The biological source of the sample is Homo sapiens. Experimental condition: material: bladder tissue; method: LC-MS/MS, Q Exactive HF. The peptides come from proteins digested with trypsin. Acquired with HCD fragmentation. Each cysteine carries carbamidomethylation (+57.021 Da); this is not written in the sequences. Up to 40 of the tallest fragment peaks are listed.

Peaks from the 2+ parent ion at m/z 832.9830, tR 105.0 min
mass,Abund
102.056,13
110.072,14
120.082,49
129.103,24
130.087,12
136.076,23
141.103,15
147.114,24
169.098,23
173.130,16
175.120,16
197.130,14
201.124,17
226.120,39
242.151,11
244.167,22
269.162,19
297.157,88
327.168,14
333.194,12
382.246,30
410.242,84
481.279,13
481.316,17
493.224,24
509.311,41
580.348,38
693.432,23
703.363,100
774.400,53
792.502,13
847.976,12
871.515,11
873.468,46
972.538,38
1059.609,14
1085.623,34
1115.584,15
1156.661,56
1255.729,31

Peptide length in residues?
16 amino acid residues.

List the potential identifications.
1. PAGALVALVVAPLCWK | 0.99

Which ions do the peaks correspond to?
129.103 y1-H2O+, 130.087 y1-NH3+, 141.103 a2+, 147.114 y1+, 169.098 b2+, 226.120 b3+, 242.151 int. GAL, 269.162 a4+, 297.157 b4+, 333.194 y2+, 382.246 a5+, 410.242 b5+, 481.316 a6+, 493.224 y3+, 509.311 b6+, 580.348 b7+, 693.432 b8+, 703.363 y5+, 774.400 y6+, 792.502 b9+, 873.468 y7+, 972.538 y8+, 1085.623 y9+, 1156.661 y10+, 1255.729 y11+

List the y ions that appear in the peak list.
y1, y2, y3, y5, y6, y7, y8, y9, y10 and y11.

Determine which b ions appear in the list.
b2, b3, b4, b5, b6, b7, b8 and b9.

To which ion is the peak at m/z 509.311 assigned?
The ion observed at m/z 509.311 is b6+. It represents the first 6 residues (PAGALV), charge 1+.

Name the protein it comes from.
Peroxisomal leader peptide-processing protease (TYSND1, Q2T9J0), residues 271 to 286.